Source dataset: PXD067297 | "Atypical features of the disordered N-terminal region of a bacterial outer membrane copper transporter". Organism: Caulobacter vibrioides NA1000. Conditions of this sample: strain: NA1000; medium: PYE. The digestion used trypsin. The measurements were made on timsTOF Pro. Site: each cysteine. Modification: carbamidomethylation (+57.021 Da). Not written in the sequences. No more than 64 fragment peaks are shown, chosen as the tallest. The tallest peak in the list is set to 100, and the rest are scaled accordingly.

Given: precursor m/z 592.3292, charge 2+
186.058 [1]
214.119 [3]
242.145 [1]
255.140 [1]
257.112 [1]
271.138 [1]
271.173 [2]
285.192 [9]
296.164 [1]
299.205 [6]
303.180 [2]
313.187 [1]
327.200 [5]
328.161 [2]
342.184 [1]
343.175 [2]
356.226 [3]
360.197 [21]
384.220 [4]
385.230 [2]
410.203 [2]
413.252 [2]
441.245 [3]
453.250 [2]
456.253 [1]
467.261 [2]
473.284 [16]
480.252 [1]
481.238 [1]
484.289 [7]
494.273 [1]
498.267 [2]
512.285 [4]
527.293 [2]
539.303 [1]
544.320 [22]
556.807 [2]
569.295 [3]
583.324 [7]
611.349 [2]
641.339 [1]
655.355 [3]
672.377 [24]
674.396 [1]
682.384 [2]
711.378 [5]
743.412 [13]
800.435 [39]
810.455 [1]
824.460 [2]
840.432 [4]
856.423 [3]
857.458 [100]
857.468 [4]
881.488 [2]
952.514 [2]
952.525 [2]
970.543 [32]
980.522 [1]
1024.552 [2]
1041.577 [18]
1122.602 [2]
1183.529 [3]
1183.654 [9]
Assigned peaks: 303.180 is y3 +AGR | 360.197 is y4 +G | 473.284 is y5 +L | 544.320 is y6 +A | 672.377 is y7 +Q | 743.412 is y8 +A | 800.435 is y9 +G | 857.458 is y10 +G | 970.543 is y11 +L | 1041.577 is y12 +A | 556.807 is y13²⁺ +A | 214.119 is b3 +AAA | 327.200 is b4 +L | 384.220 is b5 +G | 441.245 is b6 +G | 512.285 is b7 +A | 711.378 is b9 +QA | 824.460 is b10 +L | 881.488 is b11 +G | 952.525 is b12 +A | 343.175 is y4-NH3 | 456.253 is y5-NH3 | 527.293 is y6-NH3 | 655.355 is y7-NH3 | 840.432 is y10-NH3 | 1024.552 is y12-NH3 | 494.273 is b7-H2O | 299.205 is a4 | 356.226 is a5 | 413.252 is a6 | 484.289 is a7 | 583.324 is p-H2O²⁺ | 1183.654 is p | 271.138 is internal-AQA | 313.187 is internal-QAL | 328.161 is internal-GAQA
Possible identities:
1) AAALGGAQALGAGR - tentative
2) AAAIGGAQALGAGR - tentative
Mass alone cannot separate the I and L versions.